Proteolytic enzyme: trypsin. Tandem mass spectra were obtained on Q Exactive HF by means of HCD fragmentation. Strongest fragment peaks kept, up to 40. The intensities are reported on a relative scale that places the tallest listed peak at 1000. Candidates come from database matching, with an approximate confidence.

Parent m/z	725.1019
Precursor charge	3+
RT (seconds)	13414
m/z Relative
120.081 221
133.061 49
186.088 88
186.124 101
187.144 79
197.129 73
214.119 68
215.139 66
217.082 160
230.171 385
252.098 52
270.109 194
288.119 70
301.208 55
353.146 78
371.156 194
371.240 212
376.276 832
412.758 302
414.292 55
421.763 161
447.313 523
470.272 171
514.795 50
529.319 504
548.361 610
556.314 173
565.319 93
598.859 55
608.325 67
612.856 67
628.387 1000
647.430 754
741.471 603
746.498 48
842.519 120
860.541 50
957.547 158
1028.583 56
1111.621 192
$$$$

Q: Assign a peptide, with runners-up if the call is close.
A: (+229.16)-ALDVITDATLANVVTAK(+229.16)
Estimated confidence: near certain, 99%

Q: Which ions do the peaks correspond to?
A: 186.088: int(AN), 186.124: int(NV-CO), 187.144: int(IT-CO), 197.129: int(IT-H2O), 214.119: int(NV), 215.139: int(IT), 217.082: int(TD), 230.171: tag ion, 270.109: int(TDA-H2O), 288.119: int(TDA), 301.208: b1, 376.276: y1, 414.292: b2, 447.313: y2, 529.319: b3, 548.361: y3, 628.387: b4, 647.430: y4, 741.471: b5, 746.498: y5, 842.519: b6, 860.541: y6, 957.547: b7, 1028.583: b8, 1111.621: b9-H2O